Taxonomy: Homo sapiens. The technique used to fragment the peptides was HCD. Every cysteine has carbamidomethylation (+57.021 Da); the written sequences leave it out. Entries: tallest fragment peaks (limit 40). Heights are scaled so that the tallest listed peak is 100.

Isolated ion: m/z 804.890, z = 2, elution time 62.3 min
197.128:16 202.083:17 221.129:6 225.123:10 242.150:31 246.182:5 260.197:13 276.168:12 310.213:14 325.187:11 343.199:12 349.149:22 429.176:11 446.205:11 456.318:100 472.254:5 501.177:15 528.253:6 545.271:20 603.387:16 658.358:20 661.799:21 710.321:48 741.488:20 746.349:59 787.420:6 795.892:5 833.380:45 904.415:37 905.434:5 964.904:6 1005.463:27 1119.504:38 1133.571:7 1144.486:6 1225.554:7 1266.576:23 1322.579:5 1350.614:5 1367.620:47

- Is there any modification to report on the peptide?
  No modification to report.

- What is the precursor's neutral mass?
  1607.765 Da. Working: subtract the proton mass 1.00728 from the m/z, then multiply by 2.

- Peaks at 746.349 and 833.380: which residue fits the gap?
  The two peaks differ by 87.031; this matches serine (S), residue mass 87.032.

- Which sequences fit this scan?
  {"LQTFNTASPCQDVK": "99%"}

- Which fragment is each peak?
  [(225.123, "b2-NH3"), (242.150, "b2"), (246.182, "y2"), (325.187, "b3-H2O"), (343.199, "b3"), (472.254, "b4-H2O"), (501.177, "PCQD internal"), (746.349, "y6"), (833.380, "y7"), (904.415, "y8"), (1005.463, "y9"), (1119.504, "y10"), (1266.576, "y11"), (1367.620, "y12")]